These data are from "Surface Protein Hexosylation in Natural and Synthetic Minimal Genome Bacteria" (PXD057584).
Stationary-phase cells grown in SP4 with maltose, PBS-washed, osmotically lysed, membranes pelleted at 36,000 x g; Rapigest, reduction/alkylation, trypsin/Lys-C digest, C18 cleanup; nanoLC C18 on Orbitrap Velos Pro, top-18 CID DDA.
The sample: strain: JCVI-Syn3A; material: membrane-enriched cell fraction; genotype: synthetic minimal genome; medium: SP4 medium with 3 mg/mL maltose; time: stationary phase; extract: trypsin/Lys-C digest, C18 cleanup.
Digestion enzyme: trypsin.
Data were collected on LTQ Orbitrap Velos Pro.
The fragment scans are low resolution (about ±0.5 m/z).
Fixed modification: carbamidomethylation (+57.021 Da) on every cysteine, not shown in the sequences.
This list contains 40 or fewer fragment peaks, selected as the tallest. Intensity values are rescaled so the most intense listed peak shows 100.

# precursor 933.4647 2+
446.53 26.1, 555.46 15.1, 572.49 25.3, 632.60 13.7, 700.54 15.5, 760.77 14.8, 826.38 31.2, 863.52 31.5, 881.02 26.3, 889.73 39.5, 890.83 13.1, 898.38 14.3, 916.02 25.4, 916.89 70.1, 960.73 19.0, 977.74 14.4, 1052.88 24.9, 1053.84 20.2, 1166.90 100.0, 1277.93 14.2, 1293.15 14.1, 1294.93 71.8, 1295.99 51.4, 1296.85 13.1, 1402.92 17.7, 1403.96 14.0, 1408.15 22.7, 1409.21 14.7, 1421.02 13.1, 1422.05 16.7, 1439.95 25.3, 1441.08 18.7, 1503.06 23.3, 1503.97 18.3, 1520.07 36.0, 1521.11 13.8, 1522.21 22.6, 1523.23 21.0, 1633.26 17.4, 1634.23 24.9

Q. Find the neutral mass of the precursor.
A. 1864.915 Da, which is the difference m/z − 1.00728 multiplied by 2.

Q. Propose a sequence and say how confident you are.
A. NTENIQNYEQSVVLSK
Conf.: 99%

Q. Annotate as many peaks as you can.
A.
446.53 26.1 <y4>, 555.46 15.1 <b5-NH3>, 572.49 25.3 <b5>, 632.60 13.7 <y6>, 700.54 15.5 <b6>, 760.77 14.8 <y7>, 826.38 31.2 <y14²⁺>, 863.52 31.5 <?>, 881.02 26.3 <?>, 889.73 39.5 <y8>, 890.83 13.1 <y8+i>, 898.38 14.3 <?>, 916.02 25.4 <?>, 916.89 70.1 <?>, 960.73 19.0 <b8-NH3>, 977.74 14.4 <b8>, 1052.88 24.9 <y9>, 1053.84 20.2 <y9+i>, 1166.90 100.0 <y10>, 1277.93 14.2 <y11-NH3>, 1293.15 14.1 <?>, 1294.93 71.8 <y11>, 1295.99 51.4 <y11+i>, 1296.85 13.1 <?>, 1402.92 17.7 <b12-H2O>, 1403.96 14.0 <?>, 1408.15 22.7 <y12>, 1409.21 14.7 <y12+i>, 1421.02 13.1 <b12>, 1422.05 16.7 <?>, 1439.95 25.3 <?>, 1441.08 18.7 <?>, 1503.06 23.3 <b13-NH3>, 1503.97 18.3 <b13-NH3+i>, 1520.07 36.0 <b13>, 1521.11 13.8 <b13+i>, 1522.21 22.6 <y13>, 1523.23 21.0 <y13+i>, 1633.26 17.4 <b14>, 1634.23 24.9 <?>

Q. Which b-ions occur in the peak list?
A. b5, b6, b8, b12, b13 and b14.

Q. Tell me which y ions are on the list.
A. y4, y6, y7, y8, y9, y10, y11, y12, y13 and y14.